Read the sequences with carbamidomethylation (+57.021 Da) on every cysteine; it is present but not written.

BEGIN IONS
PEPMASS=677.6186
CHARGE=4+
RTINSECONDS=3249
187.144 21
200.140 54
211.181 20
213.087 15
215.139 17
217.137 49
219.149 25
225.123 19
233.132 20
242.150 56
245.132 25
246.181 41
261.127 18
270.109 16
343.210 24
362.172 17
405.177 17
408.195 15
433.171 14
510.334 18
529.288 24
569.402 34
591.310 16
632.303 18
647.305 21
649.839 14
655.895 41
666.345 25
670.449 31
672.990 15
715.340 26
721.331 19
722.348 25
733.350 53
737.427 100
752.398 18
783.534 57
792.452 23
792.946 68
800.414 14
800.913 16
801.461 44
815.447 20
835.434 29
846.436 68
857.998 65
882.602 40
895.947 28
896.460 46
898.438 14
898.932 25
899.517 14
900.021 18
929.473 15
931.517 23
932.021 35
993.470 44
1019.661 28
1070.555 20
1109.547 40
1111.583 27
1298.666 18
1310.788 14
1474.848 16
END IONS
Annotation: 187.144 [TL-CO internal]; 200.140 [b2]; 213.087 [PD internal]; 215.139 [TL internal]; 233.132 [LM[Oxidation]-CO internal]; 242.150 [LQ internal]; 246.181 [y2]; 261.127 [LM[Oxidation] internal]; 270.109 [PDG internal]; 362.172 [TLM[Oxidation] internal]; 433.171 [PDGY internal]; 510.334 [y9++]; 569.402 [y5]; 632.303 [b6]; 647.305 [PDGYTL internal]; 655.895 [y12++]; 670.449 [y6]; 715.340 [b7-H2O]; 733.350 [b7]; 737.427 [y13++]; 783.534 [y7]; 792.452 [y14-H2O++]; 792.946 [y14-NH3++]; 801.461 [y14++]; 846.436 [b8]; 857.998 [y15++]; 882.602 [y8]; 899.517 [y16-CH4SO++]; 900.021 [y16-CH4SO++ 13C]; 929.473 [b9-CH4SO]; 931.517 [y16++]; 932.021 [y16++ 13C]; 993.470 [b9]; 1019.661 [y9]; 1109.547 [b20-H2O++]; 1310.788 [y12]
Interpretation: AKPDGYTLM[Oxidation]LQYSGFHVITPLLVK
Posterior probability: 0.99
PTMs: oxidation on M9 | Formula: C127H199N29O34S | Calculated mass: 2706.4455 Da | Error: -0.1 ppm | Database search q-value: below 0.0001 | Protein: Probable extra-cytoplasmic solute receptor (H16_A2384, Q0K942) | Position in protein: 97-120 | Species: Cupriavidus necator

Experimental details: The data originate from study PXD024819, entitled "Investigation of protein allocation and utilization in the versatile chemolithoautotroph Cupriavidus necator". Sample species: Cupriavidus necator H16. Sample conditions: strain: H16 (DSM 428); genome: GCA_000009285.2; material: whole cells; setting: chemostat steady state; medium: minimal medium, ammonium limitation (fructose carbon source); dilution rate: 0.20 per hour. The sample was digested using trypsin. Precursors were fragmented using HCD; instrument: Q Exactive HF.